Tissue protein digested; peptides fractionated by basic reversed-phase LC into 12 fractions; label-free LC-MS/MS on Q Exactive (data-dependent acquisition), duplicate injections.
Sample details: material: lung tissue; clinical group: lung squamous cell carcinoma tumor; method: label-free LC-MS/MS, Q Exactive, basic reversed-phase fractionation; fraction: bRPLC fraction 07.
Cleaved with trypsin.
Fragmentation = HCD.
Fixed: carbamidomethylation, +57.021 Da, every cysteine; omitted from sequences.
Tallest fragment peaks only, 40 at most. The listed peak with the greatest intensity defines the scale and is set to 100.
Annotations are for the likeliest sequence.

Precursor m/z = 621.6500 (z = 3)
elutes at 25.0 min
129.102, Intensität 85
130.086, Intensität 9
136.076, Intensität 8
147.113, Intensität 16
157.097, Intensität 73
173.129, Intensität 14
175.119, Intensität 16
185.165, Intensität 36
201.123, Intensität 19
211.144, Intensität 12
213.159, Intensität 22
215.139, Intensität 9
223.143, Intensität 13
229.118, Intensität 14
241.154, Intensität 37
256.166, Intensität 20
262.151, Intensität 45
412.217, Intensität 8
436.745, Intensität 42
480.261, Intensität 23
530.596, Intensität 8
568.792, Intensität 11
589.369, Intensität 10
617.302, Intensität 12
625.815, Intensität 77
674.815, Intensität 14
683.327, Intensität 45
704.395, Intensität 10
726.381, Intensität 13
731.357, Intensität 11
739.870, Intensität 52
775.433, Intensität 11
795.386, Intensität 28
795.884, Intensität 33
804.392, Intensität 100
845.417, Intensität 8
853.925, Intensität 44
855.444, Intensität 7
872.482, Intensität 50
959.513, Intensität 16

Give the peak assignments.
129.102 a1 | 157.097 b1 | 175.119 y1 | 201.123 internal VE-28 | 229.118 internal VE | 256.166 b2 | 262.151 y2 | 568.792 y9(2+) | 617.302 y10-17(2+) | 625.815 y10(2+) | 674.815 y11-17(2+) | 683.327 y11(2+) | 731.357 y12-17(2+) | 739.870 y12(2+) | 795.386 y13-18(2+) | 795.884 y13-17(2+) | 804.392 y13(2+) | 845.417 y14-17(2+) | 853.925 y14(2+)

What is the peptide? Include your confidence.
{"(+43.01)-LVEIDNGKQREFESR": "99%"}